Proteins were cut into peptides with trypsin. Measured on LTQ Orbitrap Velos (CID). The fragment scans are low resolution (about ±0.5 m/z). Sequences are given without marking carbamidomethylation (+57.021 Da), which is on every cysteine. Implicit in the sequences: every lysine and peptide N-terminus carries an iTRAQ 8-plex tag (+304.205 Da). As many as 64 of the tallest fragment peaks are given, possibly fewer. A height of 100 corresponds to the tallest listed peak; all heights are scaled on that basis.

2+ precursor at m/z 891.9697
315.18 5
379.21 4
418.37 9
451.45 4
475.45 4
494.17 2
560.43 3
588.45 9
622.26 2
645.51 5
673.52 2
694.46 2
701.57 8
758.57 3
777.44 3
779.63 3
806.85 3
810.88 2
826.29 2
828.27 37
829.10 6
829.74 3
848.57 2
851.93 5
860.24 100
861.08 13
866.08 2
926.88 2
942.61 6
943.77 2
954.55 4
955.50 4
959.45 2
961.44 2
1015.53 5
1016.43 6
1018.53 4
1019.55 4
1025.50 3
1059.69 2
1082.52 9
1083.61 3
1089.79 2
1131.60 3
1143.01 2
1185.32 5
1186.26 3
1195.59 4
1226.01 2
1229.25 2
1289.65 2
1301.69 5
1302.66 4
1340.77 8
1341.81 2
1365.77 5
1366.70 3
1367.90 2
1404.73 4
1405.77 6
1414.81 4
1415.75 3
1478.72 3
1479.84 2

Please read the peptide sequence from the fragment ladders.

The uncharged mass of the precursor at m/z 891.9697 (2+) is 1781.925 Da.

The y series goes from the C-terminus, and its starting value is water plus a proton (19.018):
y ion 379.21: +360.19 = unidentified residues
y ion 494.17: +114.96 = D
y ion 694.46: +200.29 = possibly A + E, or L/I + S, or T + V (order not shown)
y ion 954.55: +260.09 = possibly E + M, or F + L/I, or L/I + M(+15.99), or P + Y (order not shown)
y ion 1025.50: +70.95 = A
y ion 1082.52: +57.02 = G
y ion 1195.59: +113.07 = L/I
y ion 1365.77: +170.18 = possibly A + V, or G + L/I (order not shown)
From: last y ion; to: whole peptide (MH+); difference: 417.16 = L/I with the terminal +304.21

The b-ion series, read from the N-terminus, with a start of 1.007 (one proton):
b1 418.37: +417.36 = L/I with the terminal +304.21
b2 475.45: +57.08 = G
b3 588.45: +113.00 = L/I
b4 701.57: +113.12 = L/I
b5 758.57: +57.00 = G
b7 942.61: +184.04 = possibly A + L/I, or P + S (order not shown)
b8 1089.79: +147.18 = perhaps F, or M(+15.99)
b10 1289.65: +199.86 = possibly A + E, or L/I + S, or T + V (order not shown)
b11 1404.73: +115.08 = D
Beyond the last b ion, up to the whole peptide (MH+, less water): 360.19 = unidentified residues

b 942.61 plus y 954.55 differs from the neutral mass plus two protons by 113.22 = L/I

Together the steps give LGLLGAL<147.18><199.86>D<360.19>, with each open stretch written as its mass. Leu and Ile weigh the same, so both are written L.

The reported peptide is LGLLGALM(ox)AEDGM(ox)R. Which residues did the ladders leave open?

147.18 = M(ox) (calculated 147.035)
199.86 = AE (calculated 200.080)
360.19 = GM(ox)R (calculated 360.158)
Peptide mass: 1781.932 Da (calculated).

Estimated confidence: 99%
Annotation: 379.21 = y3+ | 494.17 = y4+ | 694.46 = y6+ | 954.55 = y8+ | 1025.50 = y9+ | 1082.52 = y10+ | 1195.59 = y11+ | 1365.77 = y13+ | 418.37 = b1+ | 475.45 = b2+ | 588.45 = b3+ | 701.57 = b4+ | 758.57 = b5+ | 942.61 = b7+ | 1089.79 = b8+ | 1289.65 = b10+ | 1404.73 = b11+ | 560.43 = a3+ | 673.52 = a4+ | 943.77 = b7+ iso1 | 1083.61 = y10+ iso1 | 1366.70 = y13+ iso1